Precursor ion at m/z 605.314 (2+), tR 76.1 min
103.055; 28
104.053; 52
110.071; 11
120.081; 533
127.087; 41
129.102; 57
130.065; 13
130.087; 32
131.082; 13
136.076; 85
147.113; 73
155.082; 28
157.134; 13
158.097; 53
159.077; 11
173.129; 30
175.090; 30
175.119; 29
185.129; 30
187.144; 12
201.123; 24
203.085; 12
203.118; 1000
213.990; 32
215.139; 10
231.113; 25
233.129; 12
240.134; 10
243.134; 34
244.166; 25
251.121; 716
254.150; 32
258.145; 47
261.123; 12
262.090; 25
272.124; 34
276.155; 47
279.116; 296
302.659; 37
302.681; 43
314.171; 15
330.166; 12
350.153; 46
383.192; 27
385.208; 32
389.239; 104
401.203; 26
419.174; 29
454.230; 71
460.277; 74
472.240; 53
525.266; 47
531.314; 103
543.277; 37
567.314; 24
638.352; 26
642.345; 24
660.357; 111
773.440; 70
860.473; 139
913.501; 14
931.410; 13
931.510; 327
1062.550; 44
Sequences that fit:
1. FMASIEAALEK | high
Modifications: none
Molecular formula: C54H88N12O17S
Monoisotopic mass: 1208.6111 Da
Explained intensity: 64%
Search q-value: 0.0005
Neutral mass: 1208.613 Da
Order not shown by the fragments: none
Annotation:
103.055; 28 unknown
104.053; 52 immonium M
110.071; 11 unknown
120.081; 533 immonium F
127.087; 41 unknown
129.102; 57 y1-H2O
130.065; 13 unknown
130.087; 32 y1-NH3
131.082; 13 AS-CO internal
136.076; 85 unknown
147.113; 73 y1
155.082; 28 unknown
157.134; 13 AL-CO internal
158.097; 53 unknown
159.077; 11 AS internal
173.129; 30 SI-CO internal
175.090; 30 MA-CO internal
175.119; 29 unknown
185.129; 30 AL internal
187.144; 12 unknown
201.123; 24 SI internal
203.085; 12 MA internal
203.118; 1000 unknown
213.990; 32 unknown
215.139; 10 IE-CO internal
231.113; 25 unknown
233.129; 12 unknown
240.134; 10 unknown
243.134; 34 IE internal
244.166; 25 unknown
251.121; 716 a2
254.150; 32 unknown
258.145; 47 y2-H2O
261.123; 12 unknown
262.090; 25 unknown
272.124; 34 EAA internal
276.155; 47 y2
279.116; 296 b2
302.659; 37 unknown
302.681; 43 unknown
314.171; 15 IEA internal
330.166; 12 SIE internal
350.153; 46 b3
383.192; 27 unknown
385.208; 32 IEAA internal
389.239; 104 y3
401.203; 26 ASIE internal
419.174; 29 b4-H2O
454.230; 71 unknown
460.277; 74 y4
472.240; 53 unknown
525.266; 47 unknown
531.314; 103 y5
543.277; 37 unknown
567.314; 24 unknown
638.352; 26 unknown
642.345; 24 y6-H2O
660.357; 111 y6
773.440; 70 y7
860.473; 139 y8
913.501; 14 y9-H2O
931.410; 13 unknown
931.510; 327 y9
1062.550; 44 y10

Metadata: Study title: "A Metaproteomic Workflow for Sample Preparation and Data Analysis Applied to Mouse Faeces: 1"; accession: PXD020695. Recorded for this sample: organism: mouse gut metagenome; material: faeces. The protease here was trypsin. These are HCD spectra acquired on Q Exactive HF.